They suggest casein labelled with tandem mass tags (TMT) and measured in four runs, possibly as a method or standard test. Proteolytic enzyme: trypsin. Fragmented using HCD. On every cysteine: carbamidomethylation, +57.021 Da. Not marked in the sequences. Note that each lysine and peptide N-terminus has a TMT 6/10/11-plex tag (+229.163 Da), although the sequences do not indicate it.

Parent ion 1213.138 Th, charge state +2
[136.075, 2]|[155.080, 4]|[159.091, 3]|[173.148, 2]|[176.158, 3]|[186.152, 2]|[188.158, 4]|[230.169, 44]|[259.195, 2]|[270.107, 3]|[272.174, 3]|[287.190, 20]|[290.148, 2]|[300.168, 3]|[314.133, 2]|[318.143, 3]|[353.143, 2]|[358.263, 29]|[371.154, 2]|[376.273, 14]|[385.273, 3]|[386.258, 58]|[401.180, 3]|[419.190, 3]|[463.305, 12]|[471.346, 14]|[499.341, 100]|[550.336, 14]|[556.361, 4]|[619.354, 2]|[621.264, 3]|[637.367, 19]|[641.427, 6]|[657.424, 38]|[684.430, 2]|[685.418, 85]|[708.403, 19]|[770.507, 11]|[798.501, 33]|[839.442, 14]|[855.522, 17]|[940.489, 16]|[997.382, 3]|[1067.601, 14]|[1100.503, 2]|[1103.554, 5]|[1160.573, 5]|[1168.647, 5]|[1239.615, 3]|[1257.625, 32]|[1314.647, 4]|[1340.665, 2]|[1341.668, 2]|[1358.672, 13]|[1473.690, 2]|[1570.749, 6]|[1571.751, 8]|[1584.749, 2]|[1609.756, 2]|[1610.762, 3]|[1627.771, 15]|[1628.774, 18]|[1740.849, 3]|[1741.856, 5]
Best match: GVLWIGPDTPGYTMASSSK, high, 99%
Molecular formula: C104[13C]8H175N23[15N]2O32S; Calculated monoisotopic mass: 2424.2765 Da; Matched intensity: 94%; Bonds covered: 18 of 18
Fragment assignments:
[136.075, 2] "imm. Y"|[155.080, 4] "int GP"|[159.091, 3] "imm. W"|[173.148, 2] "unknown"|[176.158, 3] "unknown"|[186.152, 2] "unknown"|[188.158, 4] "unknown"|[230.169, 44] "intact tag"|[259.195, 2] "a1"|[270.107, 3] "int GPD"|[272.174, 3] "int LW-CO"|[287.190, 20] "b1"|[290.148, 2] "unknown"|[300.168, 3] "int LW"|[314.133, 2] "int PDT"|[318.143, 3] "int PGY"|[353.143, 2] "unknown"|[358.263, 29] "a2"|[371.154, 2] "int GPDT"|[376.273, 14] "y1"|[385.273, 3] "unknown"|[386.258, 58] "b2"|[401.180, 3] "unknown"|[419.190, 3] "int TPGY"|[463.305, 12] "y2"|[471.346, 14] "a3"|[499.341, 100] "b3"|[550.336, 14] "y3"|[556.361, 4] "unknown"|[619.354, 2] "y4-H2O"|[621.264, 3] "int PGYTMA"|[637.367, 19] "y4"|[641.427, 6] "unknown"|[657.424, 38] "a4"|[684.430, 2] "unknown"|[685.418, 85] "b4"|[708.403, 19] "y5"|[770.507, 11] "a5"|[798.501, 33] "b5"|[839.442, 14] "y6"|[855.522, 17] "b6"|[940.489, 16] "y7"|[997.382, 3] "unknown"|[1067.601, 14] "b8"|[1100.503, 2] "unknown"|[1103.554, 5] "y8"|[1160.573, 5] "y9"|[1168.647, 5] "b9"|[1239.615, 3] "y10-H2O"|[1257.625, 32] "y10"|[1314.647, 4] "unknown"|[1340.665, 2] "y11-H2O"|[1341.668, 2] "y11-H2O 13C"|[1358.672, 13] "y11"|[1473.690, 2] "y12"|[1570.749, 6] "y13"|[1571.751, 8] "y13 13C"|[1584.749, 2] "unknown"|[1609.756, 2] "y14-H2O"|[1610.762, 3] "y14-H2O 13C"|[1627.771, 15] "y14"|[1628.774, 18] "y14 13C"|[1740.849, 3] "y15"|[1741.856, 5] "y15 13C"